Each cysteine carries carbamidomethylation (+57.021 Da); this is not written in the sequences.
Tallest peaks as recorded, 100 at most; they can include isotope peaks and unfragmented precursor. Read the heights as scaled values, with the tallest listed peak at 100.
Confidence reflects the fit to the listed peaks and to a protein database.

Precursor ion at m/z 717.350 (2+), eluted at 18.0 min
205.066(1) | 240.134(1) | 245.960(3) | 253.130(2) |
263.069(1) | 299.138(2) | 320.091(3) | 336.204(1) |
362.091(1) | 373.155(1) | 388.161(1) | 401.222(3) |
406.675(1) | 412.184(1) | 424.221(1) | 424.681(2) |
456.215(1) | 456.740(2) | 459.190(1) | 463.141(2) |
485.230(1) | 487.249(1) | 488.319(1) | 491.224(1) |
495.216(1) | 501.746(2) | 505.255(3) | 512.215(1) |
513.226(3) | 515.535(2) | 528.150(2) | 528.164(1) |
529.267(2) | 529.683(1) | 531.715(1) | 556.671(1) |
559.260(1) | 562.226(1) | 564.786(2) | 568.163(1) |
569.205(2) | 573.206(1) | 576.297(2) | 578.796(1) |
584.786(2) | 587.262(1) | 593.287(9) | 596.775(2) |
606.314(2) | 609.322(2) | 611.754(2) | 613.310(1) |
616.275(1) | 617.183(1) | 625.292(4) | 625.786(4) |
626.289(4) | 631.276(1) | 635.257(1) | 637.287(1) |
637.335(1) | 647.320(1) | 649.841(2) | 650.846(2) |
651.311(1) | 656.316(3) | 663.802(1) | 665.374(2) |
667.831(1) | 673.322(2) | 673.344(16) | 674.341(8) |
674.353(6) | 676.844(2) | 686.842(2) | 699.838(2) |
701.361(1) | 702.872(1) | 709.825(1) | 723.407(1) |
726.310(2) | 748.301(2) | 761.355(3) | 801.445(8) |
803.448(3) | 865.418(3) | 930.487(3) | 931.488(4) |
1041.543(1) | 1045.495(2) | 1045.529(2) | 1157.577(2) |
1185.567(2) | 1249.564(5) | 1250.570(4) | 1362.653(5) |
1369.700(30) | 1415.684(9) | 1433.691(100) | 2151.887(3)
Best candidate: AIGM(+15.99)DEKPAQAMR (0.99)
Modified residues: oxidation on M4 | Chemical formula: C58H100N18O20S2 | Calculated monoisotopic mass: 1432.6803 Da | Backbone bonds with an ion: 9 of 12 | Organism: Caulobacter vibrioides
Ion assignments: 1433.691 is p, 673.344 is y6, 593.287 is y11-CH4SO++, 801.445 is y7, 674.341 is y6 13C, 674.353 is y6 13C, 1362.653 is y12, 1249.564 is y11, 625.292 is y11++, 1250.570 is y11 13C, 931.488 is y8 13C, 930.487 is y8, 656.316 is y6-NH3, 401.222 is y7++, 761.355 is b7, 505.255 is y4, 673.322 is y12-NH3++, 1185.567 is y11-CH4SO, 1045.495 is y9, 596.775 is y10++, 576.297 is y5, 456.740 is y8-H2O++, 616.275 is y11-H2O++, 487.249 is y4-H2O, 559.260 is y5-NH3, 456.215 is b9-H2O++

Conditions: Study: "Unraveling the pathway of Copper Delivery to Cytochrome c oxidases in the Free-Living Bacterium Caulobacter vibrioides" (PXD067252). Species of origin: Caulobacter vibrioides NA1000. The sample: strain: NA1000; material: whole cells. The proteins were cleaved with trypsin. Instrument of acquisition: timsTOF Pro.